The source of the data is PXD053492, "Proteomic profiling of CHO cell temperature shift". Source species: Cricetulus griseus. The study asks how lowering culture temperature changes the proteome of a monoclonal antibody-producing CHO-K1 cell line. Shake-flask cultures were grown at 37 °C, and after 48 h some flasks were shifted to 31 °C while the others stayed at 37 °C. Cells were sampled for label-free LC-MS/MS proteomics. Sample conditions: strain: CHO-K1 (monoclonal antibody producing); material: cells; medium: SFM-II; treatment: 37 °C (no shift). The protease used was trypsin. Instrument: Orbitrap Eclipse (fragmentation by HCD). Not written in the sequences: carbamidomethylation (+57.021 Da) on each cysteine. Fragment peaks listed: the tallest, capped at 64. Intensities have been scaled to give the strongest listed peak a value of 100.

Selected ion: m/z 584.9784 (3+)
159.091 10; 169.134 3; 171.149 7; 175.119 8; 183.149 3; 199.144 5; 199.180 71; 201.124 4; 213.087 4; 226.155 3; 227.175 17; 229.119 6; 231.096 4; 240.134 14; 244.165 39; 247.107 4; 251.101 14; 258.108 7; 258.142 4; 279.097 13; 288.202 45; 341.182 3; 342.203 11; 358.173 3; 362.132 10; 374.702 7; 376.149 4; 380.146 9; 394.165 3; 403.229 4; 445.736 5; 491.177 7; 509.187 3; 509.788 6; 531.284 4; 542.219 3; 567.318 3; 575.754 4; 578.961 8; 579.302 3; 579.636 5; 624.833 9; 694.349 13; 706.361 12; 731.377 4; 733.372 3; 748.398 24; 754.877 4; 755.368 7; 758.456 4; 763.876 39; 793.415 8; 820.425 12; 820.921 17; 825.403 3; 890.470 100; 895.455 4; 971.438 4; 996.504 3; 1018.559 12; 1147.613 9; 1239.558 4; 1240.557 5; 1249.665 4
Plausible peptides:
1) LLDYTEKPVYQDLR, 99%
Chemical formula: C80H125N19O25 | Monoisotopic mass: 1751.9094 Da | From protein: Serine/threonine-protein kinase VRK1 (Vrk1, A0A8C2M2U9) | Species: Cricetulus griseus
Peak labels:
ion	m/z
y1	175.12
y2	288.20
y3	403.23
y4	531.28
y5	694.35
y6	793.42
y7	890.47
y7²⁺	445.74
y8	1018.56
y8²⁺	509.79
y9	1147.61
y10²⁺	624.83
y11²⁺	706.36
y12²⁺	763.88
y13²⁺	820.43
b2	227.18
b3	342.20
b12²⁺	733.37
y12-H2O²⁺	754.88
y12-NH3²⁺	755.37
a2	199.18
parent-NH3³⁺	579.30
internal LD-CO	201.12
internal TE-H2O	213.09
internal KP	226.16
internal LD	229.12
internal TE	231.10
internal EK-H2O	240.13
internal DY-CO	251.10
internal EK	258.14
internal DY	279.10
internal DYT-H2O	362.13
internal DYT	380.15
internal DYTE	509.19
parent-NH3³⁺+i	579.64
y13²⁺+i	820.92